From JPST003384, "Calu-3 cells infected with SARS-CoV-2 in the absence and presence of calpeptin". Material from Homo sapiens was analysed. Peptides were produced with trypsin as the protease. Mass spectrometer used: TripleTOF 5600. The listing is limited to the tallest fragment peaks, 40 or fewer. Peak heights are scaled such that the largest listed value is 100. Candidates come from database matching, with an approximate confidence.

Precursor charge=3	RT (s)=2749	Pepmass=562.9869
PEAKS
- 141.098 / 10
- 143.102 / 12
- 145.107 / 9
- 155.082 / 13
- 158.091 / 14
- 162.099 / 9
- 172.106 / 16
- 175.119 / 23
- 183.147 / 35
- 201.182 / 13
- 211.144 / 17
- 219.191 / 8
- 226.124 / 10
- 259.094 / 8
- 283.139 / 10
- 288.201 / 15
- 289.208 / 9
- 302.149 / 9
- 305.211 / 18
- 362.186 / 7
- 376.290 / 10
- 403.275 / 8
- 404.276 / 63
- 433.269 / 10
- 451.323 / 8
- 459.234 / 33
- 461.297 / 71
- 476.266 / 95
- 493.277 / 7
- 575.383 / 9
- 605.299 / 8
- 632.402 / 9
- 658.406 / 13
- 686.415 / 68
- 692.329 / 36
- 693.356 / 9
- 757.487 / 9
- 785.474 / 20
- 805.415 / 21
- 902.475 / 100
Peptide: [iTRAQ8plex]-VGPQVPLSEPGFR, probability 0.99
Monoisotopic mass: 1685.9408 Da | Error: -1.1 ppm | Explained intensity: 77% | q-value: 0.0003 | Protein: Epidermal growth factor receptor kinase substrate 8-like protein 2 (EPS8L2, Q9H6S3) | Position in protein: 224-236 | Species: Homo sapiens | Residues whose order the peaks leave open: P3-Q4, P10-F12
Peak labels: y1 175.12; y4 476.27; y5 605.30; y6 692.33; y7 805.42; y8 902.48; b1 404.28; b2 461.30; b4 686.42; b5 785.47; y1-NH3 158.09; y3-NH3 362.19; y4-NH3 459.23; a1 376.29; a5 757.49; internal-PL-CO 183.15; internal-PL 211.14; internal-GPQ 283.14; internal-PGF 302.15; intact tag 305.21